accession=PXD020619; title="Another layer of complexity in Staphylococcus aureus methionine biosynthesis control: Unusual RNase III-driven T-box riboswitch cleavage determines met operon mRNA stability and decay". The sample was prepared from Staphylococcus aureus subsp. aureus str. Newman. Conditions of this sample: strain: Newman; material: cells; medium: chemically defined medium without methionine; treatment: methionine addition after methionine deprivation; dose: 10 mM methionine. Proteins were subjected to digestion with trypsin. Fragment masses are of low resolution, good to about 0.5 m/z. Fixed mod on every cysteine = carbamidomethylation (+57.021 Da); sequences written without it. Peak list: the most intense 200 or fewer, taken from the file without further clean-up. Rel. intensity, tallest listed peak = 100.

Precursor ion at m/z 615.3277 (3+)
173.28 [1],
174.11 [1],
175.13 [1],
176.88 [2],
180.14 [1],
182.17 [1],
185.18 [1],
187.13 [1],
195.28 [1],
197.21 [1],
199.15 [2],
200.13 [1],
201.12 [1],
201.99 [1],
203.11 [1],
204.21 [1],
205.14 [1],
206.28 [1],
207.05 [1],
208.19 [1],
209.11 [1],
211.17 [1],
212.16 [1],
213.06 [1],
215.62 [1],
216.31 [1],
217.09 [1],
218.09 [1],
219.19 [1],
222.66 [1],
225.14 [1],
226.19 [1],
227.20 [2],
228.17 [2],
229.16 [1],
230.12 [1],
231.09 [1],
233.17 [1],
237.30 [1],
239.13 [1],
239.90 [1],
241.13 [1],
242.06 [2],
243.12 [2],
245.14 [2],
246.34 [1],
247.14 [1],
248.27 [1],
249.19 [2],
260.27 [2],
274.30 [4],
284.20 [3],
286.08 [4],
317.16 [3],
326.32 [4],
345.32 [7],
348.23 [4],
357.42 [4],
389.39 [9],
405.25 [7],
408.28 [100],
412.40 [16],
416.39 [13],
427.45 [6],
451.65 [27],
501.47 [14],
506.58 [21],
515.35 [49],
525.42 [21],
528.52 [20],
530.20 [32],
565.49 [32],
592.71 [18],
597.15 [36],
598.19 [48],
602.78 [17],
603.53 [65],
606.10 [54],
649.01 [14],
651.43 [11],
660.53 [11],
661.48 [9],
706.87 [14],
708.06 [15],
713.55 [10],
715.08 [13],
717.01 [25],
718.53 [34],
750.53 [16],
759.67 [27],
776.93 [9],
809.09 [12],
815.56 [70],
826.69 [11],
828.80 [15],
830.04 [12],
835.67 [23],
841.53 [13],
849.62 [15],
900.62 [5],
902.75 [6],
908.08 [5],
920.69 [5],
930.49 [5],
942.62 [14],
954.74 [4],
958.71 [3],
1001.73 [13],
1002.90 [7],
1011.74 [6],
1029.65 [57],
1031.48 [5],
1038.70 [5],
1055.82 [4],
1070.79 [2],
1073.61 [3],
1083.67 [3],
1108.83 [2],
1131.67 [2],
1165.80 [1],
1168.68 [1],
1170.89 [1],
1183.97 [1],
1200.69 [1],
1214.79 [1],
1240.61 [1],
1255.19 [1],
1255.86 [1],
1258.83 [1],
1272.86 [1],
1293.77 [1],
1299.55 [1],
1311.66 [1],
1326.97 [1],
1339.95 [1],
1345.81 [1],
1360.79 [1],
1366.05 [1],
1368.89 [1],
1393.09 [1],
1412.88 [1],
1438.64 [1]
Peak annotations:
| m/z | ion |
|---|---|
| 274.30 | y2 |
| 345.32 | y3 |
| 357.42 | b7^2 |
| 408.28 | y8^2 |
| 412.40 | b4 |
| 416.39 | y4 |
| 451.65 | y9^2 |
| 506.58 | b11-H2O^2 |
| 515.35 | b11^2 |
| 525.42 | b5 |
| 530.20 | y5 |
| 592.71 | b13^2 |
| 649.01 | b14-H2O^2 |
| 651.43 | y14-H2O^2 |
| 660.53 | y14^2 |
| 708.06 | y15-H2O^2 |
| 713.55 | b7 |
| 715.08 | b15^2 |
| 717.01 | y15^2 |
| 718.53 | y7 |
| 750.53 | b16^2 |
| 776.93 | b17-H2O^2 |
| 815.56 | y8 |
| 826.69 | b18-H2O^2 |
| 835.67 | b18^2 |
| 849.62 | y18-H2O^2 |
| 942.62 | b10 |
| 1011.74 | b11-H2O |
| 1029.65 | b11 |
| 1108.83 | b12-H2O |
Candidate sequences:
* KIAVLTSGGDSPGMNAAVR (99%)
Calculated mass: 1842.9622 Da | Share of listed intensity explained: 54% | Backbone bonds with an ion: 12 of 18 | Precursor neutral mass: 1842.961 Da | Order not fixed by the main ion series: K1-V4, T6-S7, G8-D10